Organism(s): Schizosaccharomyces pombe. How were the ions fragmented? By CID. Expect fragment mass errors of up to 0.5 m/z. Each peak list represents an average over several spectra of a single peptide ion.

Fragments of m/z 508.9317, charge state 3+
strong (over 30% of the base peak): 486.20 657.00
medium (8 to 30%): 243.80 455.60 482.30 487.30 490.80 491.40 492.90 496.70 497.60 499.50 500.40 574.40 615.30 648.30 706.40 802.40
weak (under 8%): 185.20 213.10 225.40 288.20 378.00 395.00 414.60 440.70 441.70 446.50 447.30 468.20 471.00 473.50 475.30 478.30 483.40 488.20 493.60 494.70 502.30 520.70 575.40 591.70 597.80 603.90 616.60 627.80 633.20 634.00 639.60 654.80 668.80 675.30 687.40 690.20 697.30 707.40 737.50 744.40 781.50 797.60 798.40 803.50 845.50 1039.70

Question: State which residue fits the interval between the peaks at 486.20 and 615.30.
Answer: Delta = 129.10; match: glutamate (E) (residue mass 129.04).

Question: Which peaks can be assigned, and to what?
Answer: a2 = 185.20, b2 = 213.10, y4^2 = 243.80, b8^2 = 455.60, y4-18 = 468.20, y4 = 486.20, y4 13C = 487.30, y5 = 615.30, y11-17^2 or y11-18^2 = 648.30, y11^2 = 657.00, y12^2 = 706.40, y6 = 744.40, b7 = 781.50, b9 = 1039.70

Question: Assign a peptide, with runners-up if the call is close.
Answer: IVVHGQFEEPQNK
Reliability: 0.99

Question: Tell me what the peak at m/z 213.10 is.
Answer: Ion: b2. m/z: 213.10. Corresponds to the first 2 residues (IV), charge 1+.

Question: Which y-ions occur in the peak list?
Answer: y4, y5, y6, y11 and y12.

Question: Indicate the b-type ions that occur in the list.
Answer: b2, b7, b8 and b9.

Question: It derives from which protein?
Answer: mRNA export factor mex67 (mex67, Q9Y8G3), residues 458 to 470.